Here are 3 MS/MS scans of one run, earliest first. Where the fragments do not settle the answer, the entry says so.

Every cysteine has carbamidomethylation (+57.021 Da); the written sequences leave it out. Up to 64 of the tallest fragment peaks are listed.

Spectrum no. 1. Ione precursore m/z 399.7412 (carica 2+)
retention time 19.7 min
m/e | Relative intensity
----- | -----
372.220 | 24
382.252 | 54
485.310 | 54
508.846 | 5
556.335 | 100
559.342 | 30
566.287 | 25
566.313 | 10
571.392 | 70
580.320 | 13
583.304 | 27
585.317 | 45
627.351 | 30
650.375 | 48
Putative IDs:
- ELALQPK, probability 70%
Peaks accounted for: 372.220 -> y3+, 485.310 -> y4+, 556.335 -> y5+

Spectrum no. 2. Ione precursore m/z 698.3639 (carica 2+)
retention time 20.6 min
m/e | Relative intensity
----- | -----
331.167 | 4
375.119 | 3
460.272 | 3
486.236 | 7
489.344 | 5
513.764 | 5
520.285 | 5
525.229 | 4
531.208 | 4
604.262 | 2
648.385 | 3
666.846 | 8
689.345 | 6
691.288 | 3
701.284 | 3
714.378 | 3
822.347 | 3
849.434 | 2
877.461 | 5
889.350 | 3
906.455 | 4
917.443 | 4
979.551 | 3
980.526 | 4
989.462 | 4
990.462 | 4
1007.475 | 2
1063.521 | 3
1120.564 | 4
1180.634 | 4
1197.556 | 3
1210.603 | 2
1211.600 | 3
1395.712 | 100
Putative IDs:
- GKFNTSDVSAIEK, probability 85%
PTMs: none; Chemical formula: C60H98N16O22; Monoisotopic mass: 1394.7042 Da; Mass error: +6.5 ppm; Matched intensity: 58%; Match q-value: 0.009; Stretches of unproven order: G1-K2, N4-S9, E12-K13
Peaks accounted for: 460.272 -> y4+, 1063.521 -> y10+, 1210.603 -> y11+, 1007.475 -> b10+, 1120.564 -> b11+, 989.462 -> b10-H2O+, 990.462 -> b10-NH3+, 689.345 -> precursor-H2O++, 1395.712 -> precursor+, 1211.600 -> y11+ isotope

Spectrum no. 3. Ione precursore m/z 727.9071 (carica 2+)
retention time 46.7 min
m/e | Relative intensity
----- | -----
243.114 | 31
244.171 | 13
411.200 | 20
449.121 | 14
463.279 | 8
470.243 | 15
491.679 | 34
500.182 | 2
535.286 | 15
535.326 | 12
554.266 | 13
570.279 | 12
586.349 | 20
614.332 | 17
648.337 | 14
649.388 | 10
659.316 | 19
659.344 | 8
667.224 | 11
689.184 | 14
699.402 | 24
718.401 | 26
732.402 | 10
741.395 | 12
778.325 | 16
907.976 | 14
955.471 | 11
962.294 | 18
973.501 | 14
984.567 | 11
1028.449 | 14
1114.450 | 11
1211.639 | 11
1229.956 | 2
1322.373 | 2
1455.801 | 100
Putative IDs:
- HYGITSPISLAAPK, probability 85%
PTMs: none; Chemical formula: C67H107N17O19; Monoisotopic mass: 1453.7929 Da; Mass error: +4.6 ppm; Matched intensity: 15%; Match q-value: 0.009; Stretches of unproven order: H1-I4, T5-S6, P7-I8, S9-L10, P13-K14
Peaks accounted for: 586.349 -> y6+, 984.567 -> y10+, 659.316 -> b6+, 535.286 -> b10++, 1211.639 -> b12+, 554.266 -> b5-H2O+

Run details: Digestion was done with trypsin. Source instrument: Q Exactive.